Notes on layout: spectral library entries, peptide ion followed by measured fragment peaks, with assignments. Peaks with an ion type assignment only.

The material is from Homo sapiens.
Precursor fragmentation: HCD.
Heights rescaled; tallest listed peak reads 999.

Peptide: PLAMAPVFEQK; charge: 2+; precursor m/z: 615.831
  120.081,168 <F immonium>
  129.102,240 <y1-H2O+>
  130.086,110 <y1-NH3+>
  147.113,186 <y1+>
  157.134,107 <int(LA-CO)>
  169.098,77 <int(AP)>
  169.134,69 <int(PV-CO)>
  183.149,999 <a2+>
  185.129,78 <int(LA)>
  197.128,173 <int(PV)>
  211.144,549 <b2+>
  257.161,85 <y2-H2O+>
  258.145,177 <y2-NH3+>
  275.171,138 <y2+>
  282.181,518 <b3+>
  316.169,57 <int(LAM)>
  344.197,67 <int(PVF)>
  374.206,71 <y6++>
  385.227,86 <a4+>
  386.204,114 <y3-H2O+>
  404.213,85 <y3+>
  405.177,75 <int(FEQ)>
  413.220,84 <b4+>
  456.262,72 <a5+>
  473.240,180 <int(PVFE)>
  484.259,72 <b5+>
  551.282,310 <y4+>
  601.295,139 <int(PVFEQ)>
  747.404,683 <y6+>
  818.440,252 <y7+>
  949.480,144 <y8+>
  1020.517,377 <y9+>
  1133.609,137 <y10+>
Reliability: 0.99

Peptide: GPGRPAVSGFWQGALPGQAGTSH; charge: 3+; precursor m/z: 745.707
  110.072,49 <H immonium>
  120.081,117 <F immonium>
  141.103,39 <int(PA-CO)>
  155.081,25 <b2+>
  156.077,142 <y1+>
  159.092,390 <W immonium>
  169.097,124 <int(PA)>
  225.098,44 <y2-H2O+>
  243.109,61 <y2+>
  257.125,41 <int(QGA)>
  268.165,52 <int(PAV)>
  283.140,145 <int(PGQ)>
  292.130,23 <y6-NH3++>
  311.184,23 <int(PGR)>
  315.146,97 <int(WQ)>
  354.177,37 <int(PGQA)>
  368.205,100 <b4+>
  377.677,198 <y8++>
  401.179,129 <y4+>
  472.214,152 <y5+>
  478.210,50 <int(SGFW)>
  512.249,21 <int(PGQAGT)>
  536.301,27 <b6+>
  556.785,46 <b11++>
  582.262,70 <y6-H2O+>
  620.813,64 <b12++>
  635.366,114 <b7+>
  649.323,21 <b13++>
  657.294,130 <y7+>
  675.842,22 <b14-H2O++>
  676.336,44 <b14-NH3++>
  684.846,50 <b14++>
  722.387,24 <b8+>
  736.336,109 <y8-H2O+>
  754.348,999 <y8+>
  779.415,53 <b9+>
  867.435,111 <y9+>
  898.491,137 <a10+>
  926.486,286 <b10+>
  938.472,24 <y10+>
  995.495,223 <y11+>
  1084.563,21 <a11+>
  1106.524,37 <y12-NH3+>
  1112.557,91 <b11+>
Reliability: 0.99